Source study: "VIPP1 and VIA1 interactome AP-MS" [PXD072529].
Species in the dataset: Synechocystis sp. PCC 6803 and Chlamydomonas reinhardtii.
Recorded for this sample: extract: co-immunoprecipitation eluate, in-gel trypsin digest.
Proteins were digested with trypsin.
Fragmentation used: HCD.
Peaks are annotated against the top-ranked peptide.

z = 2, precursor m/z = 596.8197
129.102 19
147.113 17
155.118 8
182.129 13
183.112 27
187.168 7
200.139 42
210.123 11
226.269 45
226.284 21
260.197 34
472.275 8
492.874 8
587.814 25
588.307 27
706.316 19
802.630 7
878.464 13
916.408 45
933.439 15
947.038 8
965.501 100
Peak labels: 965.501 -> y8; 916.408 -> b8-NH3; 200.139 -> a2; 260.197 -> y2; 588.307 -> precursor-NH3^2; 587.814 -> precursor-H2O^2; 129.102 -> y1-H2O; 147.113 -> y1; 933.439 -> b8; 878.464 -> y7; 210.123 -> b2-H2O; 472.275 -> y4
Candidate: QVSSYRPDLK
Est. probability: 99%
Cleavages seen: 5 of 9
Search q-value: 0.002
Species: Chlamydomonas reinhardtii
Observed mass: 1191.625 Da
Order not fixed by the main ion series: Q1-V2, S4-R6, P7-D8